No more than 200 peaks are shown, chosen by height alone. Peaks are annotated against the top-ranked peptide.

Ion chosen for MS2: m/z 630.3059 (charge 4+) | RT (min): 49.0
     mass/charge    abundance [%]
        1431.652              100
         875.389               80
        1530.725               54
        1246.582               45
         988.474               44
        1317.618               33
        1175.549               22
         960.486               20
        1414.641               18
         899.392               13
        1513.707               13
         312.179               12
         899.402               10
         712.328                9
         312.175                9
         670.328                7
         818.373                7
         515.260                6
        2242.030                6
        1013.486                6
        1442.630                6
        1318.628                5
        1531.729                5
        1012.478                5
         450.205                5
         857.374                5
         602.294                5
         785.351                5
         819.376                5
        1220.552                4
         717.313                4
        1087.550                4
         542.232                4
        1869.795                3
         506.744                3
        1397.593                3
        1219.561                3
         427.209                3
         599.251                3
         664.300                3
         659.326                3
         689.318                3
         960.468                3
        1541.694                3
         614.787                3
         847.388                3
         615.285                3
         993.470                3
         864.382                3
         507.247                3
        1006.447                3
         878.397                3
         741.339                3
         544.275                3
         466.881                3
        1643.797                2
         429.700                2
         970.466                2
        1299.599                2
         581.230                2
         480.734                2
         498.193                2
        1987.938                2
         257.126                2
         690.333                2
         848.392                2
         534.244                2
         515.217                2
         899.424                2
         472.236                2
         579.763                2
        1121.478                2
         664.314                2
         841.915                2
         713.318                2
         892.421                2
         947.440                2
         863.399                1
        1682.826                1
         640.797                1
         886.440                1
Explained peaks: y2 +HR (312.18), y3 +D (427.21), y4 +D (542.23), y5 +K (670.33), y6 +D (785.35), y7 +N (899.39), y7++ (450.21), y8 +L (1012.48), y8++ (506.74), y9 +Y (1175.55), y10 +A (1246.58), y11 +A (1317.62), y12 +N (1431.65), y13 +V (1530.73), y14 +I (1643.80), y20 (2242.03), b4 (515.26), b5 +S (602.29), b6 +S (689.32), b7 +E (818.37), b8 +G (875.39), b9 +I (988.47), b10 +V (1087.55), b10++ (544.28), y9-NH3++ (579.76), y10-H2O++ (614.79), y11-H2O (1299.60), y12-NH3 (1414.64), y13-NH3 (1513.71), y15-H2O (1682.83), y15-H2O++ (841.92), y18-H2O++ (993.47), b8-H2O (857.37), b9-H2O (970.47), internal-NAA (257.13), y8++ isotope (507.25), y10-H2O++ isotope (615.29), b7 isotope (819.38), y8 isotope (1013.49), y11 isotope (1318.63), y13 isotope (1531.73)
Shortlist: {"YLTHSSEGIVNAAYLNDKDDHR": "confident"}
PTMs: none
Chemical formula: C108H164N32O38
Calculated monoisotopic mass: 2517.1884 Da
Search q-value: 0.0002
Measured neutral mass: 2517.194 Da

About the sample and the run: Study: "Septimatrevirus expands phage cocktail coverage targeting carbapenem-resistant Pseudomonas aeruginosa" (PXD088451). The proteins were cleaved with trypsin. The instrument used was timsTOF HT.